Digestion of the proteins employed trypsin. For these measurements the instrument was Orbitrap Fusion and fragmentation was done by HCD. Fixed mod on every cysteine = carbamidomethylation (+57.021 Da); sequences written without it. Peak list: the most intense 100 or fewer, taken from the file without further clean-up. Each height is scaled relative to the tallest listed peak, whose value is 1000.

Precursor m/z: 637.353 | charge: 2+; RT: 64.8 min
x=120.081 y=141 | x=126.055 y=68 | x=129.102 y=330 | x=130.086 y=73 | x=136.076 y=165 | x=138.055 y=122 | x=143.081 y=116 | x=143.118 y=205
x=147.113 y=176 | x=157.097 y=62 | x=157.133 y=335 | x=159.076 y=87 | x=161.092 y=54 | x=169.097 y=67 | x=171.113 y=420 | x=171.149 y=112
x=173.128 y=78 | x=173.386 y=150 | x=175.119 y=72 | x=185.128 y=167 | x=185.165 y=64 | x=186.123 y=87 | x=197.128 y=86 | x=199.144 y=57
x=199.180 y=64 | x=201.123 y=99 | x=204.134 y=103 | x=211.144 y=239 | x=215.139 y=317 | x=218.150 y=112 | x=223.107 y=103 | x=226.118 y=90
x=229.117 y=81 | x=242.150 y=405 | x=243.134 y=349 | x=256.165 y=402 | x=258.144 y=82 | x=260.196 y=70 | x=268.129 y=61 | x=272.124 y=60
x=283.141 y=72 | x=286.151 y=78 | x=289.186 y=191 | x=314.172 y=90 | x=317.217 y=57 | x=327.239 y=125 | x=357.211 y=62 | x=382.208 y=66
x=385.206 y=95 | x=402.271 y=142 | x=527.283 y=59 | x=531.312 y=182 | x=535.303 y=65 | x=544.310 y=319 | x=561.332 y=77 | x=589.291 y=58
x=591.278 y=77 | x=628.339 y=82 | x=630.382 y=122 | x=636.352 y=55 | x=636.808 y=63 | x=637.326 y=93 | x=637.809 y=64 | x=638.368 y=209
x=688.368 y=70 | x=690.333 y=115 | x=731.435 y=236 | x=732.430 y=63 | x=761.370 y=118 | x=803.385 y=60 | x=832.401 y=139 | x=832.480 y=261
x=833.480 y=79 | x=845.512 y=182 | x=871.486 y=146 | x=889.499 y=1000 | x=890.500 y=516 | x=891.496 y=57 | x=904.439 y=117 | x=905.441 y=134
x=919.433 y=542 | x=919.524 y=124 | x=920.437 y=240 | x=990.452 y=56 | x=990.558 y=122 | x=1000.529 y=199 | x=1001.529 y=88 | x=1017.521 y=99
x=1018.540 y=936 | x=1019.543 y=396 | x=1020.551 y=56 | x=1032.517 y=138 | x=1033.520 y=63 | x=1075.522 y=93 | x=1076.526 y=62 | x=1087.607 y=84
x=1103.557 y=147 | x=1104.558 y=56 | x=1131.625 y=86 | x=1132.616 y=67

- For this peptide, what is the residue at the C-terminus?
  Lysine [K].

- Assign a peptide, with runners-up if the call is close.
  AAIEGTTVEIAAK (prob. 0.99)

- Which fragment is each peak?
  889.499  y9
1018.540  y10
890.500  y9 13C
256.165  b3
1019.543  y10 13C
129.102  y1-H2O
832.480  y8
731.435  y7
1000.529  y10-H2O
289.186  y3
531.312  y5
147.113  y1
871.486  y9-H2O
402.271  y4
630.382  y6
143.081  b2
218.150  y2
201.123  y2-NH3
385.206  b4
314.172  int. AIE
1001.529  y10-H2O 13C
1131.625  y11
833.480  y8 13C
130.086  y1-NH3
357.211  y7-H2O²⁺
891.496  y9 13C2
1020.551  y10 13C2

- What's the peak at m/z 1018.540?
  The peak at m/z 1018.540 is y10: the last 10 residues (EGTTVEIAAK), charge 1+.

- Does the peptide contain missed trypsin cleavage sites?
  No.

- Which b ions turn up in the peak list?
  b2, b3 and b4.

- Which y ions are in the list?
  y1, y2, y3, y4, y5, y6, y7, y8, y9, y10 and y11.